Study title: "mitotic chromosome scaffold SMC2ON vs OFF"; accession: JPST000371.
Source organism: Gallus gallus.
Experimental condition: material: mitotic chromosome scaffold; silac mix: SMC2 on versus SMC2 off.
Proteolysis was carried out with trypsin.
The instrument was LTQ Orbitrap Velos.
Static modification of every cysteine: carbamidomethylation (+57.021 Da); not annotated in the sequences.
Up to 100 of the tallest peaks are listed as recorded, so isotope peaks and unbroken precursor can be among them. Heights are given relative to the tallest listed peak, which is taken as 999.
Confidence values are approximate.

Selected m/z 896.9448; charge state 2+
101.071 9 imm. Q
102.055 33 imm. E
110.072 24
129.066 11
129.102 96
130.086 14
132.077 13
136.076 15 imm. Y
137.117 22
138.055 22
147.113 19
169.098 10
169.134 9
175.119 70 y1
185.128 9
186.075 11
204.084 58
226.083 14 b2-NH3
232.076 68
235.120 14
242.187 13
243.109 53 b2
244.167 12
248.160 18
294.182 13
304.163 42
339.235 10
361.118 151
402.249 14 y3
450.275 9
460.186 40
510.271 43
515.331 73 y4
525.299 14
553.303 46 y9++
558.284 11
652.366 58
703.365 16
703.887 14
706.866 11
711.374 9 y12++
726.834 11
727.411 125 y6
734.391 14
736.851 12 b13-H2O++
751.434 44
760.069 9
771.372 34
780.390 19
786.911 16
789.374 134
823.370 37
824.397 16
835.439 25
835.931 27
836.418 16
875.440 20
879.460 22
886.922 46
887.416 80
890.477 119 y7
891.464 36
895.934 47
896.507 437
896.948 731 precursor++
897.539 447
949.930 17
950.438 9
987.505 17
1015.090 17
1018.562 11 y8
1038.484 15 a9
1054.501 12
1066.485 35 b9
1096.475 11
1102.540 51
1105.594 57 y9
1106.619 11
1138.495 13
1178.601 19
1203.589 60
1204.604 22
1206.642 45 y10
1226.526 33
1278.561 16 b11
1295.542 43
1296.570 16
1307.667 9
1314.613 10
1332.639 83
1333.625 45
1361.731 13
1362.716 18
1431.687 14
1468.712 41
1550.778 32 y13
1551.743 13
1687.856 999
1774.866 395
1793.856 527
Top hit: NQENTTSKYPDLVQR - very strong
Calculated monoisotopic mass: 1791.8751 Da
Precursor error: -0.1 ppm
Intensity explained: 24%
Cleavages seen: 10 of 14
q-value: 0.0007
Protein: DNA ligase 1 (LIG1, A0A8V0XK84)
Species: Gallus gallus
Precursor neutral mass: 1791.875 Da
Residues whose order the peaks leave open: N1-Q2, N4-T5, P10-D11, V13-Q14